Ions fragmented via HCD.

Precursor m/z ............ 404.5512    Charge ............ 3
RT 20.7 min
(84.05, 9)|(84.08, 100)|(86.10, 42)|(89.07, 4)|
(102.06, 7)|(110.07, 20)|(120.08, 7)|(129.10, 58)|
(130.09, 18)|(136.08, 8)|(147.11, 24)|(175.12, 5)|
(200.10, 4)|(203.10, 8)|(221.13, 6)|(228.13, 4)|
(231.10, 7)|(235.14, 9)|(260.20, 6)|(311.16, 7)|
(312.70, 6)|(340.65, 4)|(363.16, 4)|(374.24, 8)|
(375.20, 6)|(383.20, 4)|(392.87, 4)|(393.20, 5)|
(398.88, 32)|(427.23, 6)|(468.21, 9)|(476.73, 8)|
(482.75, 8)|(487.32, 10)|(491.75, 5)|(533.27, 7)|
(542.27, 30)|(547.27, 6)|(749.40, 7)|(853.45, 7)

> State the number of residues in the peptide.
Residue count: 10.

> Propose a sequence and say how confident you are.
KTENDHINLK (0.99)

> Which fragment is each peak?
y1 147.11 | y2 260.20 | y3 374.24 | y4 487.32 | y5++ 312.70 | y7 853.45 | y7++ 427.23 | y8++ 491.75 | y9++ 542.27 | b6++ 363.16 | b8++ 476.73 | b9++ 533.27 | y1-H2O 129.10 | y1-NH3 130.09 | y8-H2O++ 482.75 | b8-NH3++ 468.21 | parent-NH3+++ 398.88 | internal TE-CO 203.10 | internal IN 228.13 | internal TE 231.10 | immonium E-H2O 84.05 | immonium K-NH3 84.08 | immonium L/I 86.10 | immonium E 102.06 | immonium H 110.07

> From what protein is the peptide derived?
Small ubiquitin-related modifier 3 (SUMO3, P55854), residues 11 to 20.